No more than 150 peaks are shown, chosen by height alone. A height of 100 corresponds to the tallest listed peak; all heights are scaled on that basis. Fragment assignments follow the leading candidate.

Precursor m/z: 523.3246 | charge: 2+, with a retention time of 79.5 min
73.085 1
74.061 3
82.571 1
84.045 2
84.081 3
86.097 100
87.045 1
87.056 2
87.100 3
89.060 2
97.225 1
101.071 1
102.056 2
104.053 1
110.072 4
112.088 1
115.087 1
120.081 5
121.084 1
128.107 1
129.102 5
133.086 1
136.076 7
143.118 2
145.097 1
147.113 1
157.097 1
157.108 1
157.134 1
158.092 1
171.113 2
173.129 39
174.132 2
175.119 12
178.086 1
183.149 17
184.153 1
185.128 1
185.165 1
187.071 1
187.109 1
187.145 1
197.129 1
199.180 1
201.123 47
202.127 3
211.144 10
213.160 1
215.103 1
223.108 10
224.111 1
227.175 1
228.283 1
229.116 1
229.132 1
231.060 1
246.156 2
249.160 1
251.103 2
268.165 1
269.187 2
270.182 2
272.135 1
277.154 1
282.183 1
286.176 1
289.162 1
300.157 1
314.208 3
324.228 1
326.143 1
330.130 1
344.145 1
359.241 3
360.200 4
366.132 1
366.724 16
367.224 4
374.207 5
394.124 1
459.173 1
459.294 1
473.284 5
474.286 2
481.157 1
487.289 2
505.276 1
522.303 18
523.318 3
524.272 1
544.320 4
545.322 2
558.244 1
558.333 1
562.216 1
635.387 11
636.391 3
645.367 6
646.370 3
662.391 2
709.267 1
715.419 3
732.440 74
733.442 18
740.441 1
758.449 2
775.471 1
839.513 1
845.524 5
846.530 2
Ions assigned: 86.10 is L/I immonium, 87.10 is L/I immonium isotope, 112.09 is R-NH3 immonium, 136.08 is Y immonium, 157.11 is y1-H2O, 157.13 is int LA-CO, 158.09 is y1-NH3, 173.13 is a2, 174.13 is a2 isotope, 175.12 is y1, 183.15 is int IP-CO, 184.15 is int IP-CO isotope, 185.13 is int LA, 199.18 is int LI-CO, 201.12 is b2, 202.13 is b2 isotope, 211.14 is int IP, 227.18 is int LI, 229.13 is y2-NH3, 246.16 is y2, 249.16 is int LY-CO, 277.15 is int LY, 314.21 is b3, 324.23 is int LIP, 359.24 is y3, 366.72 is y6++, 367.22 is y6++ isotope, 374.21 is int PLY, 487.29 is int IPLY, 505.28 is y4-NH3, 635.39 is y5, 636.39 is y5 isotope, 715.42 is y6-NH3, 732.44 is y6, 733.44 is y6 isotope, 845.52 is y7, 846.53 is y7 isotope
Ranking: {"SLIPLYLAR": "secure"}
Modifications: none
Molecular formula: C50H84N12O12
Precursor mass error: +1.4 ppm
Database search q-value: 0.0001
Protein's organism: Myxococcus xanthus
Stretches of unproven order: S1-L2, L5-Y6
Probable second peptide in the scan: SYDDVEVLTALANR (3+, m/z 522.60): 251.10 is b2, 289.16 is y2, 360.20 is y3, 366.13 is b3, 473.28 is y4, 481.16 is b4, 544.32 is y5, 645.37 is y6, 709.27 is b6, 758.45 is y7

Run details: Organism: Myxococcus xanthus DK 1622. Conditions of this sample: strain: DK1622 derivative. The peptides come from proteins digested with trypsin. The experiment used Q Exactive as its mass spectrometer.